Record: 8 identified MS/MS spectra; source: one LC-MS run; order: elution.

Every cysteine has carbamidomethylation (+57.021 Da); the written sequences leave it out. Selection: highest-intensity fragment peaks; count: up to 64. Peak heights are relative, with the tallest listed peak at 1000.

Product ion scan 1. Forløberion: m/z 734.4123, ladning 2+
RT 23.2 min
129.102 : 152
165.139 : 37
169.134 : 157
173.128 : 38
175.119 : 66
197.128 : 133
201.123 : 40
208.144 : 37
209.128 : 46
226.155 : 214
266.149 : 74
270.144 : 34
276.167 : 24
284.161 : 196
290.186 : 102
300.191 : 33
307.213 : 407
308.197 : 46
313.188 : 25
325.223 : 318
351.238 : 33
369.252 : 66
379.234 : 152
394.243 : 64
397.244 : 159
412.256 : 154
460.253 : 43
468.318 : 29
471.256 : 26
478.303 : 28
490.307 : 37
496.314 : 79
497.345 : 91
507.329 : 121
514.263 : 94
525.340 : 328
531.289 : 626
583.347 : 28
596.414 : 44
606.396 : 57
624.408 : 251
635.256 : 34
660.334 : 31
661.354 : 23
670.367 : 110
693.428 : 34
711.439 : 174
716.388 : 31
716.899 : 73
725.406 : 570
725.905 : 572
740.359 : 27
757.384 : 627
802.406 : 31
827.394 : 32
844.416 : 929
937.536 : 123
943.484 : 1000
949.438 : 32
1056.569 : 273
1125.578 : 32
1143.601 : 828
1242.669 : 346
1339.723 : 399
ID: KPVSIVSPEPGTTR, 0.99
Precursor neutral mass: 1466.810 Da
Peaks accounted for: 175.119 y1; 276.167 y2; 531.289 y5; 660.334 y6; 757.384 y7; 844.416 y8; 943.484 y9; 1056.569 y10; 1143.601 y11; 1242.669 y12; 1339.723 y13; 670.367 y13++; 226.155 b2; 325.223 b3; 412.256 b4; 525.340 b5; 624.408 b6; 711.439 b7; 937.536 b9; 514.263 y5-NH3; 740.359 y7-NH3; 827.394 y8-NH3; 661.354 y13-H2O++; 208.144 b2-H2O; 209.128 b2-NH3; 307.213 b3-H2O; 308.197 b3-NH3; 394.243 b4-H2O; 507.329 b5-H2O; 606.396 b6-H2O; 693.428 b7-H2O; 497.345 a5; 596.414 a6; 725.406 prec-H2O++; 725.905 prec-NH3++; 169.134 PV-CO internal; 173.128 SI-CO internal; 197.128 PV internal; 201.123 SI internal; 266.149 PVS-H2O internal; 284.161 PVS internal; 300.191 VSI internal; 397.244 PVSI internal; 496.314 PVSIV internal; 583.347 PVSIVS internal

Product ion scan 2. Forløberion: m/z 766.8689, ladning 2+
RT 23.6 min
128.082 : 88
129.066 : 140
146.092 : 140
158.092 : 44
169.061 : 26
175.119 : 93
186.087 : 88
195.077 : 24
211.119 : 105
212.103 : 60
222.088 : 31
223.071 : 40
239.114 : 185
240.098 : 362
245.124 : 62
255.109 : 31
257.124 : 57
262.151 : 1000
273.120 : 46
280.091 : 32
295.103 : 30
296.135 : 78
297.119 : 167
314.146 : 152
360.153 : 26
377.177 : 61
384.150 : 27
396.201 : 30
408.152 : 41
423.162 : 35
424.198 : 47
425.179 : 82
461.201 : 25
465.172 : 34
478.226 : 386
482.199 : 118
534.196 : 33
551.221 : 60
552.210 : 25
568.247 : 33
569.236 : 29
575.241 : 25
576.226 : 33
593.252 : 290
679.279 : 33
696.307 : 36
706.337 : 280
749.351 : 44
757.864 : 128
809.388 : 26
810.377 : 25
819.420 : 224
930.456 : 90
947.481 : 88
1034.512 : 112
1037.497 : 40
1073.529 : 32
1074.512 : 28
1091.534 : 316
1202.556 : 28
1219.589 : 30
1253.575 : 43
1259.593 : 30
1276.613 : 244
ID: QQGQGSQLLDTDSR, 0.99
Precursor neutral mass: 1531.723 Da
Peaks accounted for: 175.119 y1; 262.151 y2; 377.177 y3; 478.226 y4; 593.252 y5; 706.337 y6; 819.420 y7; 947.481 y8; 1034.512 y9; 1091.534 y10; 1219.589 y11; 1276.613 y12; 257.124 b2; 314.146 b3; 158.092 y1-NH3; 245.124 y2-NH3; 360.153 y3-NH3; 461.201 y4-NH3; 575.241 y5-H2O; 576.226 y5-NH3; 930.456 y8-NH3; 1073.529 y10-H2O; 1074.512 y10-NH3; 1202.556 y11-NH3; 1259.593 y12-NH3; 239.114 b2-H2O; 240.098 b2-NH3; 296.135 b3-H2O; 297.119 b3-NH3; 424.198 b4-H2O; 425.179 b4-NH3; 482.199 b5-NH3; 568.247 b6-H2O; 569.236 b6-NH3; 696.307 b7-H2O; 809.388 b8-H2O; 810.377 b8-NH3; 1037.497 b10-H2O; 1253.575 b12-H2O; 757.864 prec-H2O++; 186.087 QG internal; 255.109 QGS-H2O internal; 273.120 QGS internal

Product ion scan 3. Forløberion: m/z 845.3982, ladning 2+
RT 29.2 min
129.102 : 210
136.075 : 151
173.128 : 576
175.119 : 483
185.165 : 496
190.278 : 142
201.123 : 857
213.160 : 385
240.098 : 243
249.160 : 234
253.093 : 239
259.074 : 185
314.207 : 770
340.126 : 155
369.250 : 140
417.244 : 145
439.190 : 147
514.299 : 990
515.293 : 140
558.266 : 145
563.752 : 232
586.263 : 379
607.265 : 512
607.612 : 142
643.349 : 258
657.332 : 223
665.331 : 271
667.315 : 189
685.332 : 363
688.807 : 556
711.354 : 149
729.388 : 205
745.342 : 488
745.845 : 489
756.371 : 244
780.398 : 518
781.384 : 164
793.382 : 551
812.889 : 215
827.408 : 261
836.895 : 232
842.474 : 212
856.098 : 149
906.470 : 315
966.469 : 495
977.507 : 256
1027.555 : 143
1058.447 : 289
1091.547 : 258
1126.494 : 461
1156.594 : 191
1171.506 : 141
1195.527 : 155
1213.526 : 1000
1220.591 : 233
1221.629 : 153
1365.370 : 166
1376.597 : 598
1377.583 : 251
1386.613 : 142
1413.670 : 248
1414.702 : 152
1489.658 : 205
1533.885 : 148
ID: SLLYSCGEHEPLER, 0.99
Precursor neutral mass: 1688.782 Da
Peaks accounted for: 175.119 y1; 417.244 y3; 514.299 y4; 643.349 y5; 780.398 y6; 966.469 y8; 1126.494 y9; 563.752 y9++; 1213.526 y10; 607.265 y10++; 1376.597 y11; 688.807 y11++; 1489.658 y12; 745.342 y12++; 201.123 b2; 314.207 b3; 1386.613 b12; 1195.527 y10-H2O; 793.382 y13-NH3++; 173.128 a2; 836.895 prec-NH3++; 136.075 immonium Y; 745.845 y12++ iso1

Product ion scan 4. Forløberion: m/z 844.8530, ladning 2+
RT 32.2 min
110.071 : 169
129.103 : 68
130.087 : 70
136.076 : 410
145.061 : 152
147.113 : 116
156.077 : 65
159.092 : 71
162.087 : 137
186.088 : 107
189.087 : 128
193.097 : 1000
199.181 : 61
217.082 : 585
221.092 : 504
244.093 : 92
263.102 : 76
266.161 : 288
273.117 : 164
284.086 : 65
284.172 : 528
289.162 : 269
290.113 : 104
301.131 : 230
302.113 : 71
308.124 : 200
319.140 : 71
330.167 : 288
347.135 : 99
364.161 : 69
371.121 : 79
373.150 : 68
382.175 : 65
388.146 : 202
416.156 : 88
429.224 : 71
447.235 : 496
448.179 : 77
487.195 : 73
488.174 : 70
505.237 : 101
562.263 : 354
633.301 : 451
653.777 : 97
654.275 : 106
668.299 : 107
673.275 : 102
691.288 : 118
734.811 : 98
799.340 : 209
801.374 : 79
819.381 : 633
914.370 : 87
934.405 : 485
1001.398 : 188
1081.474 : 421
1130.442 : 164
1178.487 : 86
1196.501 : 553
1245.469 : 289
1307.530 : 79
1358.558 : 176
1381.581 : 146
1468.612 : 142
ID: GYSGQDFDWADYHK, 0.99
Precursor neutral mass: 1687.691 Da
Peaks accounted for: 147.113 y1; 284.172 y2; 447.235 y3; 562.263 y4; 633.301 y5; 819.381 y6; 934.405 y7; 1081.474 y8; 1196.501 y9; 1381.581 y11; 691.288 y11++; 1468.612 y12; 734.811 y12++; 221.092 b2; 308.124 b3; 129.103 y1-H2O; 130.087 y1-NH3; 266.161 y2-H2O; 429.224 y3-H2O; 801.374 y6-H2O; 1178.487 y9-H2O; 1307.530 y10-NH3; 653.777 y10-H2O++; 654.275 y10-NH3++; 290.113 b3-H2O; 347.135 b4-H2O; 193.097 a2; 145.061 SG internal; 186.088 GQ internal; 244.093 QD internal; 263.102 DF internal; 273.117 SGQ internal; 301.131 YH internal; 302.113 DW internal; 373.150 DWA internal; 388.146 SGQD internal; 416.156 DYH internal; 448.179 GQDF internal; 487.195 ADYH internal; 488.174 DWAD internal; 110.071 immonium H; 136.076 immonium Y; 159.092 immonium W
Further peaks fit a co-eluting peptide: SEILDESDMYTDNR (2+, m/z 844.36): 217.082 b2; 289.162 y2; 330.167 b3; 505.237 y4; 668.299 y5; 799.340 y6; 914.370 y7; 1001.398 y8; 1130.442 y9; 1245.469 y10; 1358.558 y11

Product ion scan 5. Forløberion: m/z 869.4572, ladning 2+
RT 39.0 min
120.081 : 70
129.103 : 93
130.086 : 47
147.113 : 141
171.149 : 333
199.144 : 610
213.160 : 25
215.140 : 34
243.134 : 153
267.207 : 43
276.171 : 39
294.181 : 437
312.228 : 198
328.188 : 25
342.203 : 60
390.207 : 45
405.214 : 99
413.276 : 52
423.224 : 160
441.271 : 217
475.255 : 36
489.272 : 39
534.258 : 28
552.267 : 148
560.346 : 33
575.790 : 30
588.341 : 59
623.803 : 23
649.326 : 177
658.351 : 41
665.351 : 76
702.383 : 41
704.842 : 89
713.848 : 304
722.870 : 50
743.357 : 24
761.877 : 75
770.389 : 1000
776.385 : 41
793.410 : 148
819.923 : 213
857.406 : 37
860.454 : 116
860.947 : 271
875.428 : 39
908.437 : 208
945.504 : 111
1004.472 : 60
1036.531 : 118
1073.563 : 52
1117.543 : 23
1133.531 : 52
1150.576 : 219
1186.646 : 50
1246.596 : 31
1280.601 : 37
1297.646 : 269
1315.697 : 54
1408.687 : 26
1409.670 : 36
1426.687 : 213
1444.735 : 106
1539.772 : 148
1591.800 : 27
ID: VVIEFNKDQLEEFK, 0.99
Precursor neutral mass: 1736.900 Da
Peaks accounted for: 147.113 y1; 294.181 y2; 423.224 y3; 552.267 y4; 665.351 y5; 793.410 y6; 908.437 y7; 1036.531 y8; 1150.576 y9; 575.790 y9++; 1297.646 y10; 649.326 y10++; 1426.687 y11; 713.848 y11++; 1539.772 y12; 770.389 y12++; 819.923 y13++; 199.144 b2; 312.228 b3; 441.271 b4; 588.341 b5; 702.383 b6; 945.504 b8; 1073.563 b9; 1186.646 b10; 1315.697 b11; 658.351 b11++; 1444.735 b12; 722.870 b12++; 1591.800 b13; 129.103 y1-H2O; 130.086 y1-NH3; 276.171 y2-H2O; 405.214 y3-H2O; 534.258 y4-H2O; 776.385 y6-NH3; 1408.687 y11-H2O; 1409.670 y11-NH3; 704.842 y11-H2O++; 761.877 y12-NH3++; 171.149 a2; 413.276 a4; 560.346 a5; 860.454 prec-H2O++; 860.947 prec-NH3++; 213.160 VI internal; 215.140 IE-CO internal; 243.134 IE internal; 342.203 VIE internal; 489.272 VIEF internal; 120.081 immonium F

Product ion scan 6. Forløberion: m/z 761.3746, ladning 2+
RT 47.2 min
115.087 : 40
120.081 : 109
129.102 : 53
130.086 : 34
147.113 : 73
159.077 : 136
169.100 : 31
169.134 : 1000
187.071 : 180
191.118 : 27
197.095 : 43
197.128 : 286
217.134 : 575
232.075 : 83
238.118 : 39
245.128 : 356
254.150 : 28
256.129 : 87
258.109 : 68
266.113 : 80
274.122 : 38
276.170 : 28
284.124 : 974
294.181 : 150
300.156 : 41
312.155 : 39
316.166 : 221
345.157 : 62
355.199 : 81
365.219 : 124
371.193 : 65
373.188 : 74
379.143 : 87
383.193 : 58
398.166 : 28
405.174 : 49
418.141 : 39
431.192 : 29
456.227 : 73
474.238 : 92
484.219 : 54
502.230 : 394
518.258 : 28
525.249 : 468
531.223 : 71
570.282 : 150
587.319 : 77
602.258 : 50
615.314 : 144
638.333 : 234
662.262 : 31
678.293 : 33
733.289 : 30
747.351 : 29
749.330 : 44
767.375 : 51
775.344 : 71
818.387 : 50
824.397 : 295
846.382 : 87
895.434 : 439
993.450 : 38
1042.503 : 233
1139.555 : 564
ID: DAPVPFAGEICAFK, 0.99
Precursor neutral mass: 1520.735 Da
Peaks accounted for: 147.113 y1; 294.181 y2; 365.219 y3; 525.249 y4; 638.333 y5; 767.375 y6; 824.397 y7; 895.434 y8; 1042.503 y9; 1139.555 y10; 570.282 y10++; 187.071 b2; 284.124 b3; 383.193 b4; 129.102 y1-H2O; 130.086 y1-NH3; 276.170 y2-H2O; 266.113 b3-H2O; 159.077 a2; 256.129 a3; 355.199 a4; 169.134 PV-CO internal; 197.128 PV internal; 217.134 PF-CO internal; 232.075 CA internal; 245.128 PF internal; 258.109 AGE internal; 274.122 IC internal; 300.156 GEI internal; 316.166 PFA internal; 345.157 ICA internal; 371.193 AGEI internal; 373.188 PFAG internal; 379.143 CAF internal; 405.174 FAGE internal; 502.230 PFAGE internal; 615.314 PFAGEI internal; 120.081 immonium F

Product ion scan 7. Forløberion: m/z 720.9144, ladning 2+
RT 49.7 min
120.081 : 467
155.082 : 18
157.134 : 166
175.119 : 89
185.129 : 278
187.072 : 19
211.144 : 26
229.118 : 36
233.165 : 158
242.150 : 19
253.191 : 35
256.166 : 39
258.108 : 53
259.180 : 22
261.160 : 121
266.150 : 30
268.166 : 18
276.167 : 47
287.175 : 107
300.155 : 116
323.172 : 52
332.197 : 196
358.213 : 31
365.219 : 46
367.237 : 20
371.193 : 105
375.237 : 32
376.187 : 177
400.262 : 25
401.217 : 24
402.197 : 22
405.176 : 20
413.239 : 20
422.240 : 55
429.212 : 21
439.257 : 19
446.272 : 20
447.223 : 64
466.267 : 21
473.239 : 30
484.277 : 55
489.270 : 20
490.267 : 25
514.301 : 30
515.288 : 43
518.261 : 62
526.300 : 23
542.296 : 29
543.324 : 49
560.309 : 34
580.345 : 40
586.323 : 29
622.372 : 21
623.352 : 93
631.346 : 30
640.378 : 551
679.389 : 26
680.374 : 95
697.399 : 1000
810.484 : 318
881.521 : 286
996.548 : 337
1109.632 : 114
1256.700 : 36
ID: ALFLDALGPPAVTR, 0.99
Precursor neutral mass: 1439.814 Da
Peaks accounted for: 175.119 y1; 276.167 y2; 375.237 y3; 446.272 y4; 543.324 y5; 640.378 y6; 697.399 y7; 810.484 y8; 881.521 y9; 996.548 y10; 1109.632 y11; 1256.700 y12; 185.129 b2; 332.197 b3; 560.309 b5; 631.346 b6; 358.213 y3-NH3; 526.300 y5-NH3; 622.372 y6-H2O; 623.352 y6-NH3; 679.389 y7-H2O; 680.374 y7-NH3; 490.267 y10-NH3++; 542.296 b5-H2O; 157.134 a2; 155.082 GP internal; 187.072 DA internal; 229.118 LD internal; 233.165 LF-CO internal; 242.150 ALG internal; 261.160 LF internal; 266.150 PPA internal; 268.166 LGP internal; 300.155 LDA internal; 323.172 GPPA internal; 365.219 LGPP internal; 376.187 FLD internal; 413.239 LDAL internal; 447.223 FLDA internal; 466.267 PPAVT internal; 489.270 LFLD internal; 120.081 immonium F

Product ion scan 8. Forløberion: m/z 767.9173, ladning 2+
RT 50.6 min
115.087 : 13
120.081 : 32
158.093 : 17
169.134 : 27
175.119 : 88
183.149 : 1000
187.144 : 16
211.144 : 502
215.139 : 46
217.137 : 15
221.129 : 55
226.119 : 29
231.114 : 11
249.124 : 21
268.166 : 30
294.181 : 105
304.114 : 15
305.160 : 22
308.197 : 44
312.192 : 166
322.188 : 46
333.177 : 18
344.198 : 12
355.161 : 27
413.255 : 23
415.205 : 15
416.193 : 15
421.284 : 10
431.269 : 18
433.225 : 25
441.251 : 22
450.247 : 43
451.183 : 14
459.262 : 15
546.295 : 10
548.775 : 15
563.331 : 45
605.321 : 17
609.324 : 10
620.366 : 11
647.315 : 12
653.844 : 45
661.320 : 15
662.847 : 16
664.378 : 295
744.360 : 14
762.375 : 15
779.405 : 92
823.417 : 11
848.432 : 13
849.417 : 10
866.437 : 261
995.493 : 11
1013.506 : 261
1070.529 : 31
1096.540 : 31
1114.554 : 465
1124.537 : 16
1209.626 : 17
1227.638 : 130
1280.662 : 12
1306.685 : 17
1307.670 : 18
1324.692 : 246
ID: PLPLTFSDTLQFR, 0.99
Precursor neutral mass: 1533.820 Da
Peaks accounted for: 175.119 y1; 322.188 y2; 450.247 y3; 563.331 y4; 664.378 y5; 779.405 y6; 866.437 y7; 1013.506 y8; 1114.554 y9; 1227.638 y10; 1324.692 y11; 662.847 y11++; 211.144 b2; 308.197 b3; 421.284 b4; 158.093 y1-NH3; 305.160 y2-NH3; 762.375 y6-NH3; 848.432 y7-H2O; 849.417 y7-NH3; 995.493 y8-H2O; 1096.540 y9-H2O; 548.775 y9-H2O++; 1209.626 y10-H2O; 605.321 y10-H2O++; 1306.685 y11-H2O; 1307.670 y11-NH3; 653.844 y11-H2O++; 183.149 a2; 187.144 LT-CO internal; 215.139 LT internal; 221.129 TF-CO internal; 231.114 TF-H2O internal; 249.124 TF internal; 294.181 PLT-H2O internal; 304.114 SDT internal; 312.192 PLT internal; 451.183 TFSD internal; 459.262 PLTF internal; 546.295 PLTFS internal; 661.320 PLTFSD internal; 120.081 immonium F

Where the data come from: The peptide ions were fragmented by HCD. Origin: chemical peptide synthesis.